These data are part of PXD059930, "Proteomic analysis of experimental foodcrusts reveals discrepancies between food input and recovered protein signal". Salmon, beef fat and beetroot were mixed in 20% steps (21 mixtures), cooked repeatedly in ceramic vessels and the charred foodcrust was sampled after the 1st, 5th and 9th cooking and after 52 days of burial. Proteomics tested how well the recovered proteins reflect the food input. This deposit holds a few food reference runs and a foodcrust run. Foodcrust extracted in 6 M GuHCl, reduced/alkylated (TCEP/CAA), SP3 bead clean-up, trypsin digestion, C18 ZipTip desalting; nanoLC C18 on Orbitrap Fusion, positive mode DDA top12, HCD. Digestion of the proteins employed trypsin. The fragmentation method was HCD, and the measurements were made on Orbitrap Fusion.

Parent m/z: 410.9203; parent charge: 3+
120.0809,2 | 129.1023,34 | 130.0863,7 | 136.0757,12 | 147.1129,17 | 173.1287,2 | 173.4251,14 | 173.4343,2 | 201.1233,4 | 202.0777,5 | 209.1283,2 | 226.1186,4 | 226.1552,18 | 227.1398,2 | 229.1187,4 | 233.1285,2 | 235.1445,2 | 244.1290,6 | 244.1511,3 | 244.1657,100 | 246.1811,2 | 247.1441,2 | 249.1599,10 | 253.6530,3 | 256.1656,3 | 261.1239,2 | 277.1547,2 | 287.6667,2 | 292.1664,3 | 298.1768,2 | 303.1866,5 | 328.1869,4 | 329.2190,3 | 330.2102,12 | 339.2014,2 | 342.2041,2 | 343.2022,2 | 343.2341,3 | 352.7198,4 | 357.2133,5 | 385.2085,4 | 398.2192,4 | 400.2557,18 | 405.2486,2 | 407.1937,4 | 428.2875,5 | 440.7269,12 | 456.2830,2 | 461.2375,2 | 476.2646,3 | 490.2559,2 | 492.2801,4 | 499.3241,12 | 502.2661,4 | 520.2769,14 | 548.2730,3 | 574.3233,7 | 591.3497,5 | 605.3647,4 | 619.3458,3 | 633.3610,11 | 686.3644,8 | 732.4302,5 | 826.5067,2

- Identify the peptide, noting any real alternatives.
  LYKDLVVGVPK
Confidence in the match: almost certain

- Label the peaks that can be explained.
  y2: 244.1657
y1-H2O: 129.1023
y2-H2O: 226.1552
y4: 400.2557
y1: 147.1129
b4: 520.2769
Imm-Y: 136.0757
y5: 499.3241
b5: 633.3610
a2: 249.1599
y1-NH3: 130.0863
int(KD): 244.1290
int(KDL): 357.2133
b6: 732.4302
int(DL-CO): 201.1233
int(DL): 229.1187
int(YKD): 407.1937
int(DLV): 328.1869
b4-H2O: 502.2661
a5: 605.3647
a4: 492.2801
y3: 343.2341
int(YK): 292.1664
int(VVG): 256.1656
y2-NH3: 227.1398
y8: 826.5067
int(KDLV): 456.2830
b3: 405.2486
b2: 277.1547

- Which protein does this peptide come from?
  proton-translocating NAD(P)(+) transhydrogenase (nnt2, A0ABM3E171, Salmo salar), residues 48 to 58; it is shared, with other genes numbering 1.

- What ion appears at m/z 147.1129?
  The peak at m/z 147.1129 belongs to y1, i.e. the last residue (K), charge 1+.

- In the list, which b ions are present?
  b2, b3, b4, b5 and b6.